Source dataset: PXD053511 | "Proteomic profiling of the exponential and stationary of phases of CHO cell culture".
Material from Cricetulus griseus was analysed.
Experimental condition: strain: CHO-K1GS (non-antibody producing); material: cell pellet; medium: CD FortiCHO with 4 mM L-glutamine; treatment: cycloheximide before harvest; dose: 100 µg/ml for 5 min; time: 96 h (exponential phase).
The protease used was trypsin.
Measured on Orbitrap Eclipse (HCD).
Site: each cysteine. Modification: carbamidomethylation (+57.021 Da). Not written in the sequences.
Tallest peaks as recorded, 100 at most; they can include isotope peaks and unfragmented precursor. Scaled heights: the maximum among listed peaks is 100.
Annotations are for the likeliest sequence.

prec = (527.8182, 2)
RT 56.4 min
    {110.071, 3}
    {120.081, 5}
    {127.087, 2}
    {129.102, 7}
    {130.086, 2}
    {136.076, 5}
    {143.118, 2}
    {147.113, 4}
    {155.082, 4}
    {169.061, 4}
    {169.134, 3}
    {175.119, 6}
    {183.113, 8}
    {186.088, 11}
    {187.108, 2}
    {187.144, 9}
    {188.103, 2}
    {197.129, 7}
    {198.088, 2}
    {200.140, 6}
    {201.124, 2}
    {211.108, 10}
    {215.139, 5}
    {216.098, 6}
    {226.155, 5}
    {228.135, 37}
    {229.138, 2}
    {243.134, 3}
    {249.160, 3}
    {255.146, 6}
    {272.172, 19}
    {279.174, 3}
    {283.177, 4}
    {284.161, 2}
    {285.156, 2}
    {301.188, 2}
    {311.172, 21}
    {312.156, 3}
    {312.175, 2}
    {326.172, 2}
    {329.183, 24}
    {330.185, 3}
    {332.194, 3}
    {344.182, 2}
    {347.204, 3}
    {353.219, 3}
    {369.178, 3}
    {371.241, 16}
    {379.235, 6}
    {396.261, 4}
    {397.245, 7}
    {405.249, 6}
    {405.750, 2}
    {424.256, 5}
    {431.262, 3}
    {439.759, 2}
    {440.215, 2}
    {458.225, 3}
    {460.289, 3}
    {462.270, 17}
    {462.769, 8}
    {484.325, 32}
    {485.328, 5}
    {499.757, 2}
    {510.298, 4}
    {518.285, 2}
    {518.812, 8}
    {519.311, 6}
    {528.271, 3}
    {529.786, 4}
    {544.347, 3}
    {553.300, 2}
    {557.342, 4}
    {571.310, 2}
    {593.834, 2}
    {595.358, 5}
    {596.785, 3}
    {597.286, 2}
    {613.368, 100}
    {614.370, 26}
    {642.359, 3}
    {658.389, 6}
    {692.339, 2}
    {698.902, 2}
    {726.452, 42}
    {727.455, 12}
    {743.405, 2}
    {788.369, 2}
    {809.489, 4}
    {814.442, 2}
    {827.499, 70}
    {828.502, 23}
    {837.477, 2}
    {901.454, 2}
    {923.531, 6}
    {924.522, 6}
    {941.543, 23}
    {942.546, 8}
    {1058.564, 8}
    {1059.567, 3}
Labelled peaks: y1 +R at 175.119, y2 +P at 272.172, y3 +V at 371.241, y4 +I at 484.325, y5 +E at 613.368, y6 +I at 726.452, y7 +T at 827.499, y8 +N at 941.543, b2 +IN at 228.135, b3 +T at 329.183, b5 +IE at 571.310, y2-NH3 at 255.146, y5-H2O at 595.358, y7-H2O at 809.489, y7-H2O++ at 405.249, y8-H2O at 923.531, y8-NH3 at 924.522, y8-H2O++ at 462.270, b2-NH3 at 211.108, b3-H2O at 311.172, b3-NH3 at 312.156, b4-H2O at 424.256, b5-H2O at 553.300, a2 at 200.140, a3 at 301.188, precursor-H2O++ at 518.812, internal-VP-CO at 169.134, internal-TI-CO at 187.144, internal-NT-CO at 188.103, internal-VP at 197.129, internal-NT-H2O at 198.088, internal-TI at 215.139, internal-NT at 216.098, internal-IE at 243.134, internal-TIE-H2O at 326.172, internal-TIE at 344.182, internal-NTIE at 458.225, b2 isotope at 229.138, b3-H2O isotope at 312.175, b3 isotope at 330.185, y7-H2O++ isotope at 405.750, y8-H2O++ isotope at 462.769, y4 isotope at 485.328, precursor-H2O++ isotope at 519.311, y5 isotope at 614.370, y6 isotope at 727.455, y7 isotope at 828.502, y8 isotope at 942.546
Candidates:
1. INTIEIVPR (99%)
Modifications: none | Elemental formula: C47H83N13O14 | Calculated mass: 1053.6182 Da | Error: +3.4 ppm | Protein match: Large ribosomal subunit protein bL21m (Mrpl21, G3IEZ6) | Measured neutral mass: 1053.622 Da | Residues whose order the peaks leave open: none
Probable co-eluting peptide: GQLPKPFAEGPLATR/3 at m/z 527.96, with b2 at 186.088, y3 at 347.204, y4 at 460.289, y5 at 557.342, y7 at 743.405, y8 at 814.442, y10 at 1058.564